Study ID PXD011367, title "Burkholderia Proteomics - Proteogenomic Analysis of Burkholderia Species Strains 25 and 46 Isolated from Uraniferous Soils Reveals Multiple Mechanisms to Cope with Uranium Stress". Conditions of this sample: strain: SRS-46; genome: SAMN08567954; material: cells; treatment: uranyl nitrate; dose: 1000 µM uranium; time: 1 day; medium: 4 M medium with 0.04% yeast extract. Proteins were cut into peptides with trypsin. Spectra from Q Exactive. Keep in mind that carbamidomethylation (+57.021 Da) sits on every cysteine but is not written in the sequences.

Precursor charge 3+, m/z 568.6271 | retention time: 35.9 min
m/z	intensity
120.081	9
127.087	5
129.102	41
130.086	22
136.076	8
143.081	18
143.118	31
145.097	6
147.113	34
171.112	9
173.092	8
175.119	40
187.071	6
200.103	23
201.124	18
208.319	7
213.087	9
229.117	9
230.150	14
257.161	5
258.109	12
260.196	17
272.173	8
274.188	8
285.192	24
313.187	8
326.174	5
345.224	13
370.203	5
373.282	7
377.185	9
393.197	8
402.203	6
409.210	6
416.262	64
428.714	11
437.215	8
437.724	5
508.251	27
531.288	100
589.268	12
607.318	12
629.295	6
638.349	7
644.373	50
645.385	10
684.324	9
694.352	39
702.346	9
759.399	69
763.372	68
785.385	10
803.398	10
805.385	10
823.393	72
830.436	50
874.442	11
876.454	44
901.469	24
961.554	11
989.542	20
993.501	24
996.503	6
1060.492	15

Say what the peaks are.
{"175.119": "y1+ +R", "274.188": "y2+ +V", "345.224": "y3+ +A", "416.262": "y4+ +A", "531.288": "y5+ +D", "644.373": "y6+ +L", "759.399": "y7+ +D", "830.436": "y8+ +A", "901.469": "y9+ +A", "230.150": "b2+ +TK", "377.185": "b3+ +M(+15.99)", "589.268": "b5+ +PD", "702.346": "b6+ +L", "803.398": "b7+ +T", "402.203": "b7++", "874.442": "b8+ +A", "437.724": "b8++", "1060.492": "b10+ +AD", "257.161": "y2-NH3+", "638.349": "b6-CH4SO+", "785.385": "b7-H2O+", "393.197": "b7-H2O++", "428.714": "b8-H2O++", "996.503": "b10-CH4SO+", "143.118": "internal AV-CO", "145.097": "internal TA-CO", "171.112": "internal AV", "173.092": "internal TA", "187.071": "internal AD", "201.124": "internal DL-CO", "213.087": "internal PD", "229.117": "internal DL", "258.109": "internal AAD", "326.174": "internal PDL"}

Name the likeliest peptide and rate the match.
TKM(+15.99)PDLTAADLDAAVR - very high, 99%
Likely also present: AAGIESVAFDR (2+, m/z 568.29): b2+ 143.081, b3+ 200.103, b4+ 313.187, y3+ 437.215, y4+ 508.251, y5+ 607.318, y6+ 694.352, y7+ 823.393, y9+ 993.501